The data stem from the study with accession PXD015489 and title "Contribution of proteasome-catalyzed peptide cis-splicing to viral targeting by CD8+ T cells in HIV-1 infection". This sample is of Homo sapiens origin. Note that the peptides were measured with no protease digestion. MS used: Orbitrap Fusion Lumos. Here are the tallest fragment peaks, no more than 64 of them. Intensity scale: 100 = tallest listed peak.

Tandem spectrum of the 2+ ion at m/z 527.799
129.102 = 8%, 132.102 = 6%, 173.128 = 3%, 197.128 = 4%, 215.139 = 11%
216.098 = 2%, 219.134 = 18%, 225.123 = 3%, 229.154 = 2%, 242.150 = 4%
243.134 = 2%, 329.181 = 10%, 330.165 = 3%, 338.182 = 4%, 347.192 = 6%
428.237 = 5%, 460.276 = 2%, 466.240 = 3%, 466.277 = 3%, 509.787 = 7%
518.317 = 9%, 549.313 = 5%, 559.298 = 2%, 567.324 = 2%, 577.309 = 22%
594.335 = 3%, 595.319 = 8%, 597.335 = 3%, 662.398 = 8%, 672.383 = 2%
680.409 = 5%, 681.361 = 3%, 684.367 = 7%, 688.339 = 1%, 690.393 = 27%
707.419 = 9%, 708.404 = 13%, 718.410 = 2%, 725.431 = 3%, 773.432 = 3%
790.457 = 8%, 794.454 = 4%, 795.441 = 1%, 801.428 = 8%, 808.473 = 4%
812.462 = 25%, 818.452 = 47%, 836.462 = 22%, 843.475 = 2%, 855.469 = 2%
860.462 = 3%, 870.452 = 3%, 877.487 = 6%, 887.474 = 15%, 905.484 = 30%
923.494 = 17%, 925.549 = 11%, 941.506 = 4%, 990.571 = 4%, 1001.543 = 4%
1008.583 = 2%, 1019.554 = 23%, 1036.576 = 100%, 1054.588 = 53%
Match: ELKSHIQSL, 99%
Elemental formula: C46H79N13O15; Backbone bonds with an ion: 8 of 8; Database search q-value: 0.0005; Protein's organism: Homo sapiens; Observed mass: 1053.583 Da; Order taken from the database: none
Fragment ions: y1 132.102, a2 215.139, QS internal 216.098, y2 219.134, b2-18 225.123, IQ internal 242.150, b2 243.134, y3-18 329.181, y3-17 330.165, SHI internal 338.182, y3 347.192, y4 460.276, SHIQ internal 466.240, LKSH internal 466.277, a5 567.324, b5-18 577.309, b5 595.319, y5 597.335, a6 680.409, y6 684.367, b6-18 690.393, b6 708.404, y7-18 794.454, y7-17 795.441, a7 808.473, y7 812.462, b7-18 818.452, b7 836.462, b8-18 905.484, b8 923.494, y8 925.549, precursor 1054.588